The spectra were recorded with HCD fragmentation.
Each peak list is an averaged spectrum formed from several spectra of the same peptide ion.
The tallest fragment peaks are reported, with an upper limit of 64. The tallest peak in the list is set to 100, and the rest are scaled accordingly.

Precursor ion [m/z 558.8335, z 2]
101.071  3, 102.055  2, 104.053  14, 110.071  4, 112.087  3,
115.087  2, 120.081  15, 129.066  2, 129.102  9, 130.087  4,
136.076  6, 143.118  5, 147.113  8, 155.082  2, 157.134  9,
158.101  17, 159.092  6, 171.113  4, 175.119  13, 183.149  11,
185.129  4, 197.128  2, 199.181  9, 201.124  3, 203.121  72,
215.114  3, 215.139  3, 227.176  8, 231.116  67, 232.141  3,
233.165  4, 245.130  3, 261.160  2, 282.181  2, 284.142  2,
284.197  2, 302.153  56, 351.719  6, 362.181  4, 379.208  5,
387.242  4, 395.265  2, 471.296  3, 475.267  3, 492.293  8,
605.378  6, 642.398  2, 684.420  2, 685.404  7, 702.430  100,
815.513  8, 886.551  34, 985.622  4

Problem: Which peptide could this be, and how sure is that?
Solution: MVAIPLLFGR (confident)

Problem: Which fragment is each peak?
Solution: Imm-M 104.053, Imm-R-17 112.087, Imm-F 120.081, VA-28 internal 143.118, AI-28 internal 157.134, VA internal 171.113, y1 175.119, AI internal 185.129, LL-28 internal 199.181, a2 203.121, y2-17 215.114, LL internal 227.176, b2 231.116, y2 232.141, LF-28 internal 233.165, LF internal 261.160, AIP internal 282.181, b3-18 284.142, VAI internal 284.197, b3 302.153, y6^2+ 351.719, y3-17 362.181, y3 379.208, AIPL internal 395.265, PLLF internal 471.296, y4-17 475.267, y4 492.293, y5 605.378, y6-17 685.404, y6 702.430, y7 815.513, y8 886.551, y9 985.622

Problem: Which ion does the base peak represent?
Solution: Assignment for m/z 702.430: y6, i.e. the last 6 residues (PLLFGR), charge 1+.

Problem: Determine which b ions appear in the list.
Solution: b2 and b3.

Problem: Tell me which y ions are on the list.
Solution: y1, y2, y3, y4, y5, y6, y7, y8 and y9.

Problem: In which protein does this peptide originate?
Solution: 2-methylcitrate dehydratase (prpD, P77243), residues 351 to 360.